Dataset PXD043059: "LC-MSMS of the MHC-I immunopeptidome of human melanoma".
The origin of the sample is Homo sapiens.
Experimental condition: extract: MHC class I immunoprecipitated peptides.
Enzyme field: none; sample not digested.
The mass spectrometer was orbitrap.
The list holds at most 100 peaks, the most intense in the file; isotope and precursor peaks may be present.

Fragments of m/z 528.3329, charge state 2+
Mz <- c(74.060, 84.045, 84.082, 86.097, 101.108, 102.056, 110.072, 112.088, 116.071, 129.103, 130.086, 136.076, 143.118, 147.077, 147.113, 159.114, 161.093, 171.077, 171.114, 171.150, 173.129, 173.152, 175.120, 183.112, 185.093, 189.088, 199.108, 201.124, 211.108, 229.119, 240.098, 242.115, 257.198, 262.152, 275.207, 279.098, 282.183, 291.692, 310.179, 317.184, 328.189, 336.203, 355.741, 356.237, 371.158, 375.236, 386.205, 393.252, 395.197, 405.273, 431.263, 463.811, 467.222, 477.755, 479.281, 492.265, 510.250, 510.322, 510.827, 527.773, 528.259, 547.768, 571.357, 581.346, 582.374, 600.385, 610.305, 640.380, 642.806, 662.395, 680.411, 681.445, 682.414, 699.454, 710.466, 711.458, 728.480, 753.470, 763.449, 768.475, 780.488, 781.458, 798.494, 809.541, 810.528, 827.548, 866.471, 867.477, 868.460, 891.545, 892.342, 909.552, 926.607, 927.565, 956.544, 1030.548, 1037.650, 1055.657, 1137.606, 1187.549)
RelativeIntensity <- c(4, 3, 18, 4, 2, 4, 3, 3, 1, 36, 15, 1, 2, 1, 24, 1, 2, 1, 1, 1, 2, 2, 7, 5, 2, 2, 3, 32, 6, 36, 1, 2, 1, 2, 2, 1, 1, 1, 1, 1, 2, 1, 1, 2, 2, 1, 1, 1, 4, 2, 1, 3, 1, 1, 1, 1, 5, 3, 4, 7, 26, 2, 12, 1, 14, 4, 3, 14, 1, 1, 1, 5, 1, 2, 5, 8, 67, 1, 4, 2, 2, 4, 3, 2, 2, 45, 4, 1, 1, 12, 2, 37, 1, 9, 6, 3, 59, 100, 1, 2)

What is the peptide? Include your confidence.
EVVPRVTKK (99%)

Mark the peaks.
74.060: Imm-T
84.045: Imm-E-H2O
84.082: Imm-K-NH3
101.108: Imm-K
102.056: a1
112.088: Imm-R-NH3
129.103: y1-H2O
130.086: y1-NH3
147.113: y1
201.124: a2
211.108: b2-H2O
229.119: b2
257.198: y2-H2O
275.207: y2
310.179: b3-H2O
328.189: b3
355.741: y6-H2O++
405.273: y7-H2O++
463.811: y8++
581.346: b5
582.374: internal-PRVTK
662.395: b6-H2O
680.411: b6
710.466: y6-H2O
711.458: y6-NH3
728.480: y6
763.449: b7-H2O
781.458: b7
809.541: y7-H2O
810.528: y7-NH3
827.548: y7
891.545: b8-H2O
909.552: b8
1055.657: p

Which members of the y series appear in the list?
y1, y2, y6, y7 and y8.

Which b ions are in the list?
b2, b3, b5, b6, b7 and b8.

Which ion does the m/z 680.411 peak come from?
m/z: 680.411 | Ion: b6 | Description: the first 6 residues (EVVPRV), charge 1+